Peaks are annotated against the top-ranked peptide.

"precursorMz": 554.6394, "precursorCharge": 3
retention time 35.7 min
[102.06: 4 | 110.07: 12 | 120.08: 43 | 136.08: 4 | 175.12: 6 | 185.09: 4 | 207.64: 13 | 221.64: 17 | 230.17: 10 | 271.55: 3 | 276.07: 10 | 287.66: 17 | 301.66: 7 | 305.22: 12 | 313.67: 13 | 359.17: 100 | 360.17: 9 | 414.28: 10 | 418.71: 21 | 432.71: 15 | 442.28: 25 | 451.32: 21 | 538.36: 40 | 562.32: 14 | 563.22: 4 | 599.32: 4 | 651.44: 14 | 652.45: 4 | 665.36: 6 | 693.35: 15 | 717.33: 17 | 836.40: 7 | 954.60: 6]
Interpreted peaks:
mz,ion
359.17,b3^2
120.08,F immonium
538.36,y2
442.28,b1
451.32,y1
221.64,b1^2
717.33,b3
432.71,b4^2
651.44,y3
110.07,H immonium
305.22,tag ion
414.28,a1
276.07,C(+57.02)D internal
301.66,b2^2
Likeliest peptide: (+304.21)-HC(+57.02)DFFISK(+304.21)
ID confidence: 99%
Next best: none
Elemental formula: C64[13C]14H118N14[15N]4O19S | Error: +4.3 ppm | Protein: Dipeptidyl peptidase 8 (Dpp8, Q80YA7) | Protein positions: 574-581 | Taxon: Mus musculus

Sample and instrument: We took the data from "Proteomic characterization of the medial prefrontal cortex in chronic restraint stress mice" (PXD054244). Taxonomy: Mus musculus. Recorded for this sample: material: medial prefrontal cortex. The protein sample was treated with trypsin for digestion. Instrument | Orbitrap Fusion Lumos.